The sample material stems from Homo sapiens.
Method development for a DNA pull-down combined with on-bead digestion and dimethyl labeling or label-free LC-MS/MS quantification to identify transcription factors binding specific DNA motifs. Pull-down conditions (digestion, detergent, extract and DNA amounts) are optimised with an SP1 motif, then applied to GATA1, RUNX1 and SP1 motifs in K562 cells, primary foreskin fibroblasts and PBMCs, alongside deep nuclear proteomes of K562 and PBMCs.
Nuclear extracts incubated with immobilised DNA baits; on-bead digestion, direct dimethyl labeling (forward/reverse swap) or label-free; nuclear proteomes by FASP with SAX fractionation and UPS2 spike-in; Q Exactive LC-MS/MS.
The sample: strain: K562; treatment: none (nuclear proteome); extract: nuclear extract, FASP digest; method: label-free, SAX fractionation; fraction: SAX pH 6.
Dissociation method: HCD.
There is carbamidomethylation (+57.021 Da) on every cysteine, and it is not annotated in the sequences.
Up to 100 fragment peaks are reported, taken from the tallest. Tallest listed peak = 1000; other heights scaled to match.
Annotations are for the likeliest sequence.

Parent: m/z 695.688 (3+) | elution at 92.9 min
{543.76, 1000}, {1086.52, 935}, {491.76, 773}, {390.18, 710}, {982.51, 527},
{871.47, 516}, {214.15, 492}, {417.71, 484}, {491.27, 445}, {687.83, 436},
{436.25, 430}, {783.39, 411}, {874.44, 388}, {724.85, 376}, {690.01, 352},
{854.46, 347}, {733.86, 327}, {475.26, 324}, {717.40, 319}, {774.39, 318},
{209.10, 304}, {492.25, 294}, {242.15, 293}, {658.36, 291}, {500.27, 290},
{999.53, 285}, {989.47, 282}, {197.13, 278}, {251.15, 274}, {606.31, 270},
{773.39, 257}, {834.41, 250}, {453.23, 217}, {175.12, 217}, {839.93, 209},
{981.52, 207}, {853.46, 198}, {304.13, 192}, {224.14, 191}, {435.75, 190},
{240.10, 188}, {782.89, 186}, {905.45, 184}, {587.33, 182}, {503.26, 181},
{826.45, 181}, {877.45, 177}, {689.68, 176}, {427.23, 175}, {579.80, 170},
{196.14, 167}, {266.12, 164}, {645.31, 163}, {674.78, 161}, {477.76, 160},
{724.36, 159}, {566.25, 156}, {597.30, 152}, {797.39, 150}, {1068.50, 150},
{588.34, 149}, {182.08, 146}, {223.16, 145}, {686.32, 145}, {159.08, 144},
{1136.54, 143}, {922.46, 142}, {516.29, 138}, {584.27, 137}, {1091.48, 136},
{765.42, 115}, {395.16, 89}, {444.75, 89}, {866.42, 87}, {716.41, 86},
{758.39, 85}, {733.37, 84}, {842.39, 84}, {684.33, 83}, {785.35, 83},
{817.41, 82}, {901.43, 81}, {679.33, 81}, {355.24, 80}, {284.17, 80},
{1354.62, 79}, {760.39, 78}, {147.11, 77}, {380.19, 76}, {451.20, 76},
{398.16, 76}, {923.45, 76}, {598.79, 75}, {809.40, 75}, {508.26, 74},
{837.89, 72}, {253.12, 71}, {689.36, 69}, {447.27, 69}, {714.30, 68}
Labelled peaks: int AS (159.08), y1 (182.08), int HA (209.10), a2 (214.15), int IH-CO (223.16), b2-H2O (224.14), b2 (242.15), int IH (251.15), y2 (253.12), int HQ (266.12), b3 (355.24), int HIE (380.19), y3 (390.18), int QPN(deam)G (398.16), b7-H2O 2+ (427.23), b7 2+ (436.25), b4-NH3 (475.26), b8-H2O 2+ (491.27), b8-NH3 2+ (491.76), b8 2+ (500.27), y4 (503.26), y11 2+ (543.76), b5-NH3 (588.34), b10-H2O 2+ (597.30), y12-H2O 2+ (598.79), b10 2+ (606.31), y6 (689.36), precursor-H2O 3+ (689.68), precursor-NH3 3+ (690.01), b6-H2O (716.41), b6-NH3 (717.40), b14-H2O 2+ (733.37), b14-NH3 2+ (733.86), y7 (760.39), b15-H2O 2+ (782.89), b15-NH3 2+ (783.39), y15 2+ (797.39), y8 (817.41), b16-NH3 2+ (839.93), b7-H2O (853.46), b7-NH3 (854.46), b7 (871.47), y9 (874.44), y17 2+ (922.46), b8-H2O (981.52), b8-NH3 (982.51), y10 (989.47), b8 (999.53), y11-H2O (1068.50), y11 (1086.52)
Top candidate: QLIHIEHQPN(deam)GGASVIHAY
Est. probability: 99%
Modifications: deamidation on N10
Matched intensity: 63%
Bond coverage: 14 of 18
From protein: Lysine-specific demethylase RSBN1L (RSBN1L, Q6PCB5)
Protein positions: 347-365
Organism: Homo sapiens
Observed mass: 2084.042 Da